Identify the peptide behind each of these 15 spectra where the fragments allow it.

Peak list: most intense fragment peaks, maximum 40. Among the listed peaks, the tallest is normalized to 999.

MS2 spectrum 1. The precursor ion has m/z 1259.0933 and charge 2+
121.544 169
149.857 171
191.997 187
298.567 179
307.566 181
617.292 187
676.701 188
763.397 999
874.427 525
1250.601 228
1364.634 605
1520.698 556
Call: AC[+71.0371]AM[+15.9949]SGYLLGVNPFDQPGVEAYK [weak]
Marked peaks:
y11-NH3++ 617.292
y7+ 763.397
y8-NH3+ 874.427
y11+ 1250.601
b13+ 1364.634

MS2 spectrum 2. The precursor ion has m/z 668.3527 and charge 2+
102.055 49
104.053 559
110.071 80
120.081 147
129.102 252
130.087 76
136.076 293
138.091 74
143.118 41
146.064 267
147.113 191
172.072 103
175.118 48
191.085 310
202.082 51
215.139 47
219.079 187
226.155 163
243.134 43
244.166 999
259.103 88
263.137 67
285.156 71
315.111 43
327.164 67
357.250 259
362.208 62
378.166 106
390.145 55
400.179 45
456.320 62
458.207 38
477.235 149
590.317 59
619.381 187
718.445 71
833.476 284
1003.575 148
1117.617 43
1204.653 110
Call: MSNGLDVYVLPK [very strong]
Error: +0.3 ppm; Residues the ladder does not order: none
Marked peaks:
imm M 104.053
y1-H2O+ 129.102
y1-NH3+ 130.087
imm Y 136.076
y1+ 147.113
internal NG 172.072
a2+ 191.085
internal SN 202.082
b2+ 219.079
y2-H2O+ 226.155
y2+ 244.166
internal SNG 259.103
internal VY 263.137
internal NGL 285.156
b3-H2O+ 315.111
y3+ 357.250
internal VYV 362.208
internal DVY 378.166
b4+ 390.145
y4+ 456.320
internal DVYV 477.235
y5+ 619.381
y6+ 718.445
y7+ 833.476
y9+ 1003.575
y10+ 1117.617
y11+ 1204.653

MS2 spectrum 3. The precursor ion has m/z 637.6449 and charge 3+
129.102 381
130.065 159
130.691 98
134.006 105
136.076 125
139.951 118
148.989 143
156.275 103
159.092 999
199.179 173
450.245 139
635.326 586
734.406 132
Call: EWKPYTDAWVNAGAFR [weak]
Marked peaks:
imm Y 136.076
imm W 159.092
y4+ 450.245
y6+ 635.326
y7+ 734.406

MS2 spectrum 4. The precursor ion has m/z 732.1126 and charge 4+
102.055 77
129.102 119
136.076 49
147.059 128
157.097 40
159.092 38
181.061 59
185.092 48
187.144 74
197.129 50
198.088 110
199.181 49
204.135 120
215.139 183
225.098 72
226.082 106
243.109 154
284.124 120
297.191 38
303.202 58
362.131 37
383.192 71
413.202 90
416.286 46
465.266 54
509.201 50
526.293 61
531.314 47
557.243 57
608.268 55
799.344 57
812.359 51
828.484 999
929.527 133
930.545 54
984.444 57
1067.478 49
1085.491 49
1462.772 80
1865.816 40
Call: QNPGEVC[+71.0371]PAKWEEGGETLTPSLDLVGK [strong]
Marked peaks:
imm E 102.055
y1-H2O+ 129.102
internal VG 157.097
imm W 159.092
internal PS 185.092
internal TL-CO 187.144
internal TL-H2O 197.129
y2+ 204.135
internal TL 215.139
b2-H2O+ 225.098
b2-NH3+ 226.082
b2+ 243.109
internal PGE 284.124
internal PAK 297.191
y3+ 303.202
internal PGEV 383.192
internal PSLD 413.202
y4+ 416.286
y9++ 465.266
b5-NH3+ 509.201
y5+ 531.314
internal PGEVC[+71.0371] 557.243
b6-NH3+ 608.268
b7+ 799.344
y8+ 828.484
y9+ 929.527
b17-H2O+ 1865.816

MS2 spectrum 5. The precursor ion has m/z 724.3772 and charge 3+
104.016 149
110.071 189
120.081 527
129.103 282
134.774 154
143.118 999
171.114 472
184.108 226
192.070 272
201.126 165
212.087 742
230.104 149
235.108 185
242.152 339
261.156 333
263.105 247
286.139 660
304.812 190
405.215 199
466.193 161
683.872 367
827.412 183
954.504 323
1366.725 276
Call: GIDFIQMPTTLLAHDSAVGGK [strong]
Error: +0.2 ppm; Residues the ladder does not order: G1-I2, F4-M7, P8-L11, L12-D15, S16-V18, G19-K21
Marked peaks:
imm H 110.071
imm F 120.081
y1-H2O+ 129.103
a2+ 143.118
b2+ 171.114
internal DF-CO 235.108
internal IQ 242.152
y3+ 261.156
internal DF 263.105
b3+ 286.139
y14++ 683.872
b15++ 827.412
y10+ 954.504
y14+ 1366.725

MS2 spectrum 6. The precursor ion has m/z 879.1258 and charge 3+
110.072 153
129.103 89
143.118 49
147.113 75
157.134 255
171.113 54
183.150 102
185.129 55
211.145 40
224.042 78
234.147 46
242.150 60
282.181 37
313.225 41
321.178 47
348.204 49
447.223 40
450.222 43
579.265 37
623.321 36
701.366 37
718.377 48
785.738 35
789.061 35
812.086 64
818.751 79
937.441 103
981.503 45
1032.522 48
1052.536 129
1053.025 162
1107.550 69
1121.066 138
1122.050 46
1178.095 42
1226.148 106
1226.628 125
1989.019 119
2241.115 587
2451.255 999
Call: AIPLHDENGRVIGGVGLGTSLEESSK [strong]
Error: -2.2 ppm; Residues the ladder does not order: A1-I2, E7-V15, G16-L17, G18-L21
Marked peaks:
imm H 110.072
y1-H2O+ 129.103
internal IG-CO 143.118
y1+ 147.113
a2+ 157.134
internal IG 171.113
internal IP-CO 183.150
b2+ 185.129
internal IP 211.145
y2+ 234.147
b3+ 282.181
y3+ 321.178
internal PLH 348.204
y4+ 450.222
y5+ 579.265
y13-H2O++ 623.321
y9+ 937.441
y10-H2O+ 1032.522
y21++ 1052.536
y11+ 1107.550
y22++ 1121.066
y24++ 1226.148
y20+ 1989.019
y22+ 2241.115
y24+ 2451.255

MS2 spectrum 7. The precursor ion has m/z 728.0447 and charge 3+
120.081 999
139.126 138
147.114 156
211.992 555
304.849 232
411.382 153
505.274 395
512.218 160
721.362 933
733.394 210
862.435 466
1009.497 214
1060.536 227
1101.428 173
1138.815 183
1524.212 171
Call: IDLHQNPIELFEVELNMK [strong]
Error: -0.8 ppm; Residues the ladder does not order: I1-N6, P7-E9, V13-E14, L15-M17
Marked peaks:
imm F 120.081
y1+ 147.114
y4+ 505.274
b6+ 721.362
y6+ 733.394
y7+ 862.435
y8+ 1009.497
b9+ 1060.536

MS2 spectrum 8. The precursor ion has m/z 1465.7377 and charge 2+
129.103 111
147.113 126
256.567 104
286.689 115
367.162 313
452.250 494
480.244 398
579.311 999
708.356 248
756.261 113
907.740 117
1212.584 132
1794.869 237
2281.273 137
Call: (-17.03)-QGTPLVEIVSEPDIRTPEEAYAYLEK [strong]
Error: +0.4 ppm; Residues the ladder does not order: Q1-P4, I8-E11, P12-T16, P17-E25
Marked peaks:
y1-H2O+ 129.103
y1+ 147.113
b4+ 367.162
a5+ 452.250
b5+ 480.244
b6+ 579.311
b7+ 708.356
y10+ 1212.584
y15+ 1794.869

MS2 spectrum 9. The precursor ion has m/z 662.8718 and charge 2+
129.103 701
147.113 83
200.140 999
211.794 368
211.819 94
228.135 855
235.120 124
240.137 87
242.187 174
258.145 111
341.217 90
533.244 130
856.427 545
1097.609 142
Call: NILKPHFAEQK [strong]
Error: -0.7 ppm; Residues the ladder does not order: N1-I2, P5-Q10
Marked peaks:
y1-H2O+ 129.103
y1+ 147.113
a2+ 200.140
b2+ 228.135
internal PH 235.120
internal LK 242.187
y2-NH3+ 258.145
b3+ 341.217
y7+ 856.427
y9+ 1097.609

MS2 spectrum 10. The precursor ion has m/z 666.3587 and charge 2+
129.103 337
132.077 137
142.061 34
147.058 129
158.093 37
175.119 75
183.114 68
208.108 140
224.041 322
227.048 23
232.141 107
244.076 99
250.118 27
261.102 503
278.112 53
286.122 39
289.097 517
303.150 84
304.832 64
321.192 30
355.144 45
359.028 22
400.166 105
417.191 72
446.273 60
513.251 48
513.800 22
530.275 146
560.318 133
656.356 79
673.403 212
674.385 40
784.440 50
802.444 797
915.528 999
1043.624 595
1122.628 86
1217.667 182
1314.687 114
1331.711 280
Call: NC[+71.0371]KIELNTLGR [strong]
Marked peaks:
y1-NH3+ 158.093
y1+ 175.119
y2+ 232.141
a2+ 261.102
b2+ 289.097
internal C[+71.0371]K 303.150
b3-NH3+ 400.166
b3+ 417.191
y4+ 446.273
b4-NH3+ 513.251
y9-NH3++ 513.800
b4+ 530.275
y5+ 560.318
y6+ 673.403
y7-H2O+ 784.440
y7+ 802.444
y8+ 915.528
y9+ 1043.624
y10+ 1217.667
prec+ 1331.711

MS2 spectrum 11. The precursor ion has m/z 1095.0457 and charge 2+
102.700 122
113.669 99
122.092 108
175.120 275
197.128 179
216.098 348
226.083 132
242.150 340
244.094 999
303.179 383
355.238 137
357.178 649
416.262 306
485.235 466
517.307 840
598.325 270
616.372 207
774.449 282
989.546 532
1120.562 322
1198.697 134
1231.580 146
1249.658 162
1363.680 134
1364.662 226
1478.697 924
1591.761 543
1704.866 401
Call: NELQLLDDQMSQSAVTLQR [very strong]
Error: -1.2 ppm; Residues the ladder does not order: N1-E2, D8-Q9, S11-Q12, S13-A14
Marked peaks:
y1+ 175.120
a2+ 216.098
b2-H2O+ 226.083
internal LQ 242.150
b2+ 244.094
y2+ 303.179
internal LQL 355.238
b3+ 357.178
y3+ 416.262
b4+ 485.235
y4+ 517.307
b5+ 598.325
y5+ 616.372
y7+ 774.449
y9+ 989.546
y10+ 1120.562
y12+ 1363.680
y13+ 1478.697
y14+ 1591.761
y15+ 1704.866

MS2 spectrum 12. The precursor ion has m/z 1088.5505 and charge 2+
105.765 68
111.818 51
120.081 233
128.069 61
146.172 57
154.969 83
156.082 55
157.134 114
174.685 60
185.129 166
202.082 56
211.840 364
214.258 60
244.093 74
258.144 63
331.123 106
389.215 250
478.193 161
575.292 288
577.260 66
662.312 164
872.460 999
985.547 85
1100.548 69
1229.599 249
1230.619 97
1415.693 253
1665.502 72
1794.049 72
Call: AIFSNEVSVEDLPSLWNQK [strong]
Error: +0.8 ppm; Residues the ladder does not order: A1-I2, F3-E6, S8-V9, E10-D11, P13-L15, N17-K19
Marked peaks:
imm F 120.081
a2+ 157.134
b2+ 185.129
internal SN 202.082
internal NE 244.093
y2-NH3+ 258.144
internal SNE 331.123
y3+ 389.215
internal FSNE 478.193
y4+ 575.292
b6+ 662.312
y7+ 872.460
y8+ 985.547
y10+ 1229.599
y12+ 1415.693

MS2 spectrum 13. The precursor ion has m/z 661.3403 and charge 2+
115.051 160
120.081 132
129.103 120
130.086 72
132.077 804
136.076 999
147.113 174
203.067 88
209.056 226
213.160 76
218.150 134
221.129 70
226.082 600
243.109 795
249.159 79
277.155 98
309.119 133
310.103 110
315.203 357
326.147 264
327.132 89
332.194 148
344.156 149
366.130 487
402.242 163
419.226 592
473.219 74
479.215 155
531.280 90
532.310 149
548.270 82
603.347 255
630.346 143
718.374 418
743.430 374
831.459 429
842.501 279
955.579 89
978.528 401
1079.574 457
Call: NQTFLDAISNAK [very strong]
Error: -1.0 ppm; Residues the ladder does not order: N1-Q2
Marked peaks:
imm F 120.081
y1-H2O+ 129.103
y1-NH3+ 130.086
y1+ 147.113
y2+ 218.150
b2-NH3+ 226.082
b2+ 243.109
b3-H2O+ 326.147
b3-NH3+ 327.132
y3+ 332.194
b3+ 344.156
y4+ 419.226
b4-H2O+ 473.219
y5+ 532.310
y6+ 603.347
y7+ 718.374
y8+ 831.459
y9+ 978.528
y10+ 1079.574

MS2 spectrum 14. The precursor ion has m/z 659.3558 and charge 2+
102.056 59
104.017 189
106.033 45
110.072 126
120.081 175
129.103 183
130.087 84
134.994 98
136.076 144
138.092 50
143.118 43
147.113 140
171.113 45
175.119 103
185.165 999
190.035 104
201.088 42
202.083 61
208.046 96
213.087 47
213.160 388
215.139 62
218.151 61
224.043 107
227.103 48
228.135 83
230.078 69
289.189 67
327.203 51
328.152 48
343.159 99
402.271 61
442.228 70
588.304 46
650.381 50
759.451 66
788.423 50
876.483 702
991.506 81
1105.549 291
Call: VLNDPETFLAAK [very strong]
Error: -0.4 ppm; Residues the ladder does not order: V1-L2, P5-E6, T7-F8
Marked peaks:
imm E 102.056
imm F 120.081
y1-H2O+ 129.103
y1-NH3+ 130.087
y1+ 147.113
a2+ 185.165
internal ND-CO 202.083
internal DP 213.087
b2+ 213.160
y2+ 218.151
internal PE 227.103
internal LN 228.135
internal ND 230.078
y3+ 289.189
b3+ 327.203
internal PET 328.152
internal LND 343.159
y4+ 402.271
b4+ 442.228
internal PETFL 588.304
y6+ 650.381
y8+ 876.483
y9+ 991.506
y10+ 1105.549

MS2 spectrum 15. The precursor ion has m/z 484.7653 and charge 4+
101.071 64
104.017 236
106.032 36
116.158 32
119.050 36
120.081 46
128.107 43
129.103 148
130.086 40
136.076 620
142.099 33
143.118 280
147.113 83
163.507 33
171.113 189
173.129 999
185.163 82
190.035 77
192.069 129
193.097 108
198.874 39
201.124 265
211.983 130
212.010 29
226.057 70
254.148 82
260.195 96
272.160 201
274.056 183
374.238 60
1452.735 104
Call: TVAVIGYGSQGHAHALNLK [strong]
Error: -0.3 ppm; Residues the ladder does not order: T1-V2, V4-I5, G6-L16
Marked peaks:
imm Q 101.071
y1-H2O+ 129.103
y1-NH3+ 130.086
imm Y 136.076
internal VA-CO 143.118
y1+ 147.113
internal VA 171.113
a2+ 173.129
b2+ 201.124
b3-H2O+ 254.148
y2+ 260.195
b3+ 272.160
y3+ 374.238
y14+ 1452.735

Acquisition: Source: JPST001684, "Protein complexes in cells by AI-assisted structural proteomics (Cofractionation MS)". Organism(s): Bacillus subtilis subsp. subtilis str. 168. The sample was digested using trypsin. Instrument for these spectra: Q Exactive.